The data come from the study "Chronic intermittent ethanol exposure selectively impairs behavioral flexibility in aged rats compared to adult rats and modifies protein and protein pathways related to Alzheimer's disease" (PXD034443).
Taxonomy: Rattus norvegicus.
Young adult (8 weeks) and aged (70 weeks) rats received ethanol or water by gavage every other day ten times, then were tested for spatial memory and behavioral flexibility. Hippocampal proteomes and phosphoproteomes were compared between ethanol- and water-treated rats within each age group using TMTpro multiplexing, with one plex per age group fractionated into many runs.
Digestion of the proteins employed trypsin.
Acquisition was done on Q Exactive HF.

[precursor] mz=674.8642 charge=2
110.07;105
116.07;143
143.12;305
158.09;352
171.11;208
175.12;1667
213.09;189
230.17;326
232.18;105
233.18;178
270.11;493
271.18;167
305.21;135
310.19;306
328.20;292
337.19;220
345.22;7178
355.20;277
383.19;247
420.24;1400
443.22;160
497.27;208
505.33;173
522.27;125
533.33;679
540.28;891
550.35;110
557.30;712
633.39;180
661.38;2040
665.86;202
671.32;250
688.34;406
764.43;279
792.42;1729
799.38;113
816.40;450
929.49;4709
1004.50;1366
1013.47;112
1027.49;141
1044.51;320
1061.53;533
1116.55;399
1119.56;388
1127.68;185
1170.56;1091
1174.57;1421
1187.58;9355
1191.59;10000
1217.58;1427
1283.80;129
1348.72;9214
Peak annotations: 175.12 y1, 345.22 y3, 557.30 y5, 688.34 y6, 816.40 y7, 929.49 y8, 420.24 b1, 533.33 b2, 661.38 b3, 792.42 b4, 1004.50 b6, 1061.53 b7, 158.09 y1-NH3, 271.18 y2-NH3, 328.20 y3-NH3, 443.22 y4-NH3, 540.28 y5-NH3, 671.32 y6-NH3, 799.38 y7-NH3, 505.33 a2, 633.39 a3, 764.43 a4, 665.86 prec-H2O++, 1348.72 prec, 143.12 int GI-CO, 171.11 int GI, 213.09 int PD, 270.11 int PDG, 383.19 int PDGI, 305.21 intact tag
Best match: (tmtpro)-DIQMPDGIR
Probability: 99%
Mass error: -0.2 ppm
Matched intensity: 58%
Bonds covered: 7 of 8
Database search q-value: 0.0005
Protein match: Cytoplasmic dynein 1 heavy chain 1 (Dync1h1, P38650)
Residues: 4291-4299
Organism: Rattus norvegicus